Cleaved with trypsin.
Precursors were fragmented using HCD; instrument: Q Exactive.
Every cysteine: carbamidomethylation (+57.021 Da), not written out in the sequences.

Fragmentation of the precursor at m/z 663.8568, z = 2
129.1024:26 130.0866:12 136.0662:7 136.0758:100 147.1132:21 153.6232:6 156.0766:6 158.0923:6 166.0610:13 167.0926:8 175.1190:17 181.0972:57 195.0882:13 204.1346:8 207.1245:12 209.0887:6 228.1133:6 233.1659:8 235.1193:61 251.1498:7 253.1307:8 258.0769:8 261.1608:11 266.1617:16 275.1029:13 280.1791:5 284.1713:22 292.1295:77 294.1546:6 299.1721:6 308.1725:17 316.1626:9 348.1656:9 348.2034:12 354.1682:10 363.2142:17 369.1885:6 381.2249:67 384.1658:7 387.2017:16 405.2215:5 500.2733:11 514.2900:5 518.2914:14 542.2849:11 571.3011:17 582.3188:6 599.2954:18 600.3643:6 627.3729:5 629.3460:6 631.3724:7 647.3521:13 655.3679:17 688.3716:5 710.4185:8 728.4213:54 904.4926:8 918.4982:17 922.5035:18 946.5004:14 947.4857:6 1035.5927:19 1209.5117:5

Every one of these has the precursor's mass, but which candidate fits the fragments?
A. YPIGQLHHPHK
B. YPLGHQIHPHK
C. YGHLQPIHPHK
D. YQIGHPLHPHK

D

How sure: secure
Peak identities: 147.1132 y1 | 284.1713 y2 | 381.2249 y3 | 518.2914 y4 | 631.3724 y5 | 728.4213 y6 | 922.5035 y8 | 1035.5927 y9 | 582.3188 y10++ | 292.1295 b2 | 599.2954 b5 | 405.2215 b7++ | 946.5004 b8 | 129.1024 y1-H2O | 130.0866 y1-NH3 | 266.1617 y2-H2O | 363.2142 y3-H2O | 500.2733 y4-H2O | 275.1029 b2-NH3 | 387.2017 b3-H2O | 571.3011 a5 | 918.4982 a8 | 167.0926 internal GH-CO | 195.0882 internal GH | 207.1245 internal HP-CO | 235.1193 internal HP | 251.1498 internal LH | 299.1721 internal QIG | 308.1725 internal IGH | 348.2034 internal HPL | 136.0758 imm Y